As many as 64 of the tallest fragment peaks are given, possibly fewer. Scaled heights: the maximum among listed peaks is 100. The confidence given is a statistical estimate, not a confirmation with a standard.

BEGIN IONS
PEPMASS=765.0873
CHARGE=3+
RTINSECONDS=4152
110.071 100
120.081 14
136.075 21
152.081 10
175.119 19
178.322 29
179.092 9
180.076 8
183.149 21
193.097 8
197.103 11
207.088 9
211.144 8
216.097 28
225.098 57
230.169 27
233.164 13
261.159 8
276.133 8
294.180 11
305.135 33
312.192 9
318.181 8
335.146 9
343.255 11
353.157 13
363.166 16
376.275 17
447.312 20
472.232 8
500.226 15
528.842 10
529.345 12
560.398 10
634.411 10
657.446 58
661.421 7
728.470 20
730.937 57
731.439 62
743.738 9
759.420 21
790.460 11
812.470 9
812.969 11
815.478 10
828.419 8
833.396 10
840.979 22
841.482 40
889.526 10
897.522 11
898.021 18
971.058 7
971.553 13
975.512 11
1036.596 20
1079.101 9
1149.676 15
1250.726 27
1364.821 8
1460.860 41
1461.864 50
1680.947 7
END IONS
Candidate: HSQFIGYPITLFVEK[TMT6plex]ER [99%]
Modified residues: a TMT 6/10/11-plex tag on K15; Calculated monoisotopic mass: 2292.2469 Da; Mass error: -3.0 ppm
Peak annotations:
110.071 immonium H
120.081 immonium F
136.075 immonium Y
175.119 y1
183.149 internal PI-CO
197.103 a2
207.088 b2-H2O
211.144 internal PI
216.097 internal SQ
225.098 b2
230.169 intact tag
233.164 internal FI-CO
261.159 internal FI
276.133 internal QF
294.180 internal PIT-H2O
312.192 internal PIT
318.181 internal FIG
335.146 b3-H2O
353.157 b3
363.166 internal SQF
472.232 a4
500.226 b4
661.421 y3
730.937 y10++
731.439 y10++ isotope
759.420 precursor-NH3+++
790.460 y4
812.470 y11++
812.969 y11++ isotope
833.396 b7
840.979 y12++
841.482 y12++ isotope
889.526 y5
897.522 y13++
898.021 y13++ isotope
971.058 y14++
971.553 y14++ isotope
1036.596 y6
1149.676 y7
1250.726 y8
1460.860 y10
1461.864 y10 isotope
1680.947 y12

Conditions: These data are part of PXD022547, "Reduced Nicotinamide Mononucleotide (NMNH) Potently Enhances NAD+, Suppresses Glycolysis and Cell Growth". The material is from Homo sapiens. Sample conditions: material: cultured cells. Protease for the digest: trypsin. MS/MS on Orbitrap Fusion Lumos, fragmentation by HCD.